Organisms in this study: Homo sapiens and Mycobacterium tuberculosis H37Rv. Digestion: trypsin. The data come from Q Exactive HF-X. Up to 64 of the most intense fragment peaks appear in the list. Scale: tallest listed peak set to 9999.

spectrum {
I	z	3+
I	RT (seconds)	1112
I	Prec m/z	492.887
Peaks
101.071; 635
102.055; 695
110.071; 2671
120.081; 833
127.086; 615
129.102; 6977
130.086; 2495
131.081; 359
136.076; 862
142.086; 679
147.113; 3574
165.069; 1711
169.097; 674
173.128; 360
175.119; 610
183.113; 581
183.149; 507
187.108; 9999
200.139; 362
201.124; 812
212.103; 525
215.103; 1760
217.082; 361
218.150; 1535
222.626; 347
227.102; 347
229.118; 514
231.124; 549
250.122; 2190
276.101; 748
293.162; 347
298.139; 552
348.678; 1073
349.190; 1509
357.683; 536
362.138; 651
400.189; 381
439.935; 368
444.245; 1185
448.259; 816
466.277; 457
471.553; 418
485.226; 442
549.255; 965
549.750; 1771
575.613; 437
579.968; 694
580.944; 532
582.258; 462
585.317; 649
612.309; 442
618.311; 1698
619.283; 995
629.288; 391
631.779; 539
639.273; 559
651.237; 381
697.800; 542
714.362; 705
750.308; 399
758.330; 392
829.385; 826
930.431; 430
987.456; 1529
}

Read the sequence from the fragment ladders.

Charge 3+ and m/z 492.887 put the neutral mass of the precursor at 1475.639 Da.

y series, read from the C-terminus, beginning at water plus a proton (19.018):
y1 147.113: +128.095 = K
y2 250.122: +103.009 = C
y3 349.190: +99.068 = V
y4 448.259: +99.069 = V
y5 585.317: +137.058 = H
y6 714.362: +129.045 = E
y7 829.385: +115.023 = D
y8 930.431: +101.046 = T
y9 987.456: +57.025 = G
Intact peptide (MH+) less the final y ion: 489.19 = an unresolved gap

b series from the N-terminal end, starting value H+ (1.007):
b2 215.103: +214.096 = a gap that may be D + V (this step gives no order)
b3 362.138: +147.035 = M(+15.99)

Across the two ladders, b 362.138 to the complement of y 987.456: 128.06 = Q

Partial sequence: [214.096 Da]M(ox)QGTDEHVVCK.

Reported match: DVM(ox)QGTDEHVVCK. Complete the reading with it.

214.096: DV, 214.095 by calculation
Total: 1475.638 Da calculated, 1475.639 Da from the precursor.

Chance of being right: 0.99
Interpreted peaks:
mz,ion
187.108,a2+
129.102,y1-H2O+
147.113,y1+
110.071,H immonium
130.086,y1-NH3+
250.122,y2+
549.750,y10-NH3++
215.103,b2+
987.456,y9+
349.190,y3+
348.678,y6-H2O++
549.255,y10-H2O++
829.385,y7+
448.259,y4+
276.101,internal-M(ox)Q
714.362,y6+
102.055,E immonium
362.138,b3+
585.317,y5+
101.071,Q immonium
298.139,b3-CH4SO+
631.779,y11++
357.683,y6++
485.226,y9-H2O++
930.431,y8+
471.553,prec-CH4SO+++
217.082,internal-TD
293.162,y5++